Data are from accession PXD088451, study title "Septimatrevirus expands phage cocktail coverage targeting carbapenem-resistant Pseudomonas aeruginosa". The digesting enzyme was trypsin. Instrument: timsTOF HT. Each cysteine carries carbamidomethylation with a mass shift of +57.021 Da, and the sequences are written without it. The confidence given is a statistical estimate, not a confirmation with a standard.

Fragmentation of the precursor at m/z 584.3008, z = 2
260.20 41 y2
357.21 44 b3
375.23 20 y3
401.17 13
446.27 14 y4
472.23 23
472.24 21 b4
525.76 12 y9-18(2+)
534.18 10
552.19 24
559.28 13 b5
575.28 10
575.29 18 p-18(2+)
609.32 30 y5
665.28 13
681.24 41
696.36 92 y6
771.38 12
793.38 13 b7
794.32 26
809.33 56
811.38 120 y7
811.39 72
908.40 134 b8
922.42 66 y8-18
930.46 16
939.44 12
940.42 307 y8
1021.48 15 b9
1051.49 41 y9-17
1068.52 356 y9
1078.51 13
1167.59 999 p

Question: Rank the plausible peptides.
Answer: {"VKEN(deam)SYADIK": "firm"}

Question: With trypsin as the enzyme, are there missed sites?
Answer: Total missed: 1 (after K2).

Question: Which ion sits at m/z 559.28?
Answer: m/z 559.28 is assigned as b5, that is, the first 5 residues (VKENS), charge 1+.

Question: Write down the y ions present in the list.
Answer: y2, y3, y4, y5, y6, y7, y8 and y9.

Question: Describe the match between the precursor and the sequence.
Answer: The theoretical m/z is 584.2982, which gives an error of +4.4 ppm.